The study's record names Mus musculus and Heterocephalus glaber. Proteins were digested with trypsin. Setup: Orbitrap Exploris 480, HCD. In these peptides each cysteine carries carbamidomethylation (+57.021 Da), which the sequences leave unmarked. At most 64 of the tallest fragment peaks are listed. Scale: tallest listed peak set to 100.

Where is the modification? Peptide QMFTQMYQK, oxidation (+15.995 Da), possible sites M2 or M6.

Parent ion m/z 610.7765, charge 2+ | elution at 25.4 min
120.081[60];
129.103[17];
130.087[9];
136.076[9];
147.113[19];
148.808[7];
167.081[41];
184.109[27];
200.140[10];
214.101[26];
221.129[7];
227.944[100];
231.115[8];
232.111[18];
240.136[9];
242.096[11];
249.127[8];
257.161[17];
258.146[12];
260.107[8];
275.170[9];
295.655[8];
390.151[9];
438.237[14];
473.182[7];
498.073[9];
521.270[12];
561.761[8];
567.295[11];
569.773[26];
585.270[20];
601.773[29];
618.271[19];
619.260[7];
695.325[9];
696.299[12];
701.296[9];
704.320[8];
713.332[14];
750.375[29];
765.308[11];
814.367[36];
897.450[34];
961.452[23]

Result: site M6, QMFTQM[Oxidation]YQK. Modification at M6 explains y4 at 585.270, y6 at 814.367 and y7 at 961.452; modification at M2 does not.

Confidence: firm
Peak annotations: 120.081 is immonium F, 129.103 is y1-18, 130.087 is y1-17, 136.076 is immonium Y, 147.113 is y1, 232.111 is a2, 242.096 is b2-18, 257.161 is y2-18, 258.146 is y2-17, 260.107 is b2, 275.170 is y2, 390.151 is b3-17, 438.237 is y3, 521.270 is y4-64, 585.270 is y4, 601.773 is parent-18^2+, 618.271 is b5-18, 619.260 is b5-17, 696.299 is y5-17, 713.332 is y5, 750.375 is y6-64, 765.308 is b6-18, 814.367 is y6, 897.450 is y7-64, 961.452 is y7